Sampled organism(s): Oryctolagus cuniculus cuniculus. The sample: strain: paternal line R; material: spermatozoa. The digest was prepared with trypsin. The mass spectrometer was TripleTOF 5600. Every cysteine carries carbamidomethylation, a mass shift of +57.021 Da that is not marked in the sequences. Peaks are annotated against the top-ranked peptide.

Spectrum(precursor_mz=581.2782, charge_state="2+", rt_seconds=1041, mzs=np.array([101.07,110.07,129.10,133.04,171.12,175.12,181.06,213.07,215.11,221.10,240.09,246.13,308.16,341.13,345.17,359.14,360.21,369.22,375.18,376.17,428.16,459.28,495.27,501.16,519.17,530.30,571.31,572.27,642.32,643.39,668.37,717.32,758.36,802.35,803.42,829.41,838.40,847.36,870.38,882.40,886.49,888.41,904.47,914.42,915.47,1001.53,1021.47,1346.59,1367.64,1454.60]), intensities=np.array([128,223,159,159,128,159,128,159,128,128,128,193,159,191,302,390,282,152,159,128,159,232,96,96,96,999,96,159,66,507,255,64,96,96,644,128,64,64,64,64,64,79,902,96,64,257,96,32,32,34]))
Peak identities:
175.12  y1
530.30  y5
643.39  y6
803.42  y7
904.47  y8
359.14  b3
519.17  b4
802.35  b7
215.11  y2-17
501.16  b4-18
133.04  a1
572.27  precursor-18^2
101.07  Imm-Q
Candidate peptides:
1. CPTCIAVQGR (prob. 99%)
Modifications: only the fixed ones
Theoretical neutral mass: 1160.5430 Da
Protein: UPAR/Ly6 domain-containing protein (U3KML4)
Position in protein: 48-57
Neutral mass: 1160.542 Da
Order not shown by the fragments: C1-P2, A6-V7, Q8-G9